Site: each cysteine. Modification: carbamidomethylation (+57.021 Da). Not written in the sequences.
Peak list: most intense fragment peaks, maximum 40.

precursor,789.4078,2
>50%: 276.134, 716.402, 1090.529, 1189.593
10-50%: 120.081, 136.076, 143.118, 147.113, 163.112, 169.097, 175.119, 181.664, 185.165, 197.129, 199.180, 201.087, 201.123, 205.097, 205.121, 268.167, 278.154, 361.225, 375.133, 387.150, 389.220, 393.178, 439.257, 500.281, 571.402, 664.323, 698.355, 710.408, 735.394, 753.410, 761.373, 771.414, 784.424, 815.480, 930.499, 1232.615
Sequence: FGALVCDVPLLDMK (confidence 99%)
Mods: only the fixed ones
Formula: C71H116N16O20S2
Calculated mass: 1576.7993 Da
Bonds covered: 10 of 13
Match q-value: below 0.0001
Protein match: Probable peptidase (Rv0457c, O07178)
Residues: 549-562
Taxon: Mycobacterium tuberculosis
Stretches of unproven order: F1-G2, P9-L11
Interpreted peaks: 120.081 imm. F, 147.113 y1, 197.129 VP internal, 205.097 b2, 276.134 b3, 278.154 y2, 361.225 a4, 375.133 VCD internal, 389.220 b4, 393.178 y3, 439.257 PLLD internal, 716.402 y6, 815.480 y7, 930.499 y8, 1090.529 y9, 1189.593 y10

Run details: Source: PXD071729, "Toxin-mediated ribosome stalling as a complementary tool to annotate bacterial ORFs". The sample was sourced from Mycobacterium tuberculosis H37Rv. Protein cleavage by trypsin. The data come from Orbitrap Eclipse.